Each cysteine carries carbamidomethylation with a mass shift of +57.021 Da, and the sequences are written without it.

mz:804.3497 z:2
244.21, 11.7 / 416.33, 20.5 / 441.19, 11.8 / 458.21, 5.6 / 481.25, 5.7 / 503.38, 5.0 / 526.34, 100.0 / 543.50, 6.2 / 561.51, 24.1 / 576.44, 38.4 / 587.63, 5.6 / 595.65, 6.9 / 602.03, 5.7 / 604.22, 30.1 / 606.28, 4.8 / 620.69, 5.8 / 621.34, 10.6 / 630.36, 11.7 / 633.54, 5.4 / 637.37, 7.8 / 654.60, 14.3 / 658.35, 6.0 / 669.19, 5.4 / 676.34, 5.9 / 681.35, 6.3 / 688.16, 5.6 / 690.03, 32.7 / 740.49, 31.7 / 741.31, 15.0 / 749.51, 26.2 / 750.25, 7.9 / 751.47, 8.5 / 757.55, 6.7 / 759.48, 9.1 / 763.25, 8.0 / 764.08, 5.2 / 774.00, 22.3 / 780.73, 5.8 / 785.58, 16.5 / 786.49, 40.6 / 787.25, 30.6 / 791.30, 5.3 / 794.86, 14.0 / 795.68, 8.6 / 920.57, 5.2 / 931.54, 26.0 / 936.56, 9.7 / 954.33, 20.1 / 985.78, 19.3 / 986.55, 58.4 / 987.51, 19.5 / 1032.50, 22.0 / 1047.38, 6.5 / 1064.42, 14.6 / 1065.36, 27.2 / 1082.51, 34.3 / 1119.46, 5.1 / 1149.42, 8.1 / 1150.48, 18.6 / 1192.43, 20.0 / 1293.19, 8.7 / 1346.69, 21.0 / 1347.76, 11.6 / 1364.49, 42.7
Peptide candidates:
1. NDWCTNYQPNAPK	0.99
PTMs: only the fixed ones | Molecular formula: C69H98N20O23S | Intensity explained: 44% | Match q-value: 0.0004
Peak identities: y2 (244.21), y5 (526.34), y6 (654.60), y8 (931.54), y9 (1032.50), y10 (1192.43), y11++ (690.03), b3 (416.33), b4 (576.44), b6 (791.30), b7 (954.33), b8 (1082.51), b11 (1364.49), y6-NH3 (637.37), b8-H2O (1064.42), b8-NH3 (1065.36), b11-H2O (1346.69), b11-H2O 13C (1347.76)

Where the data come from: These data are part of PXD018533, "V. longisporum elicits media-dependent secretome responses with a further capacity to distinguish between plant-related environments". The biological source of the sample is Verticillium longisporum. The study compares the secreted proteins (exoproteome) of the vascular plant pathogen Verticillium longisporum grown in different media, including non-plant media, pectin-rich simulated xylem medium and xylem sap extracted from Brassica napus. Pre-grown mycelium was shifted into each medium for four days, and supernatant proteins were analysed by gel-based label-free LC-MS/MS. Experimental condition: strain: Vl43; material: culture supernatant (exoproteome); medium: simulated xylem medium; time: 4 days in test medium after 4 days pre-culture. Digested with trypsin. The instrument was LTQ Orbitrap Velos, and the fragmentation method was CID. Fragments were measured at unit resolution, so match them within 0.5 m/z.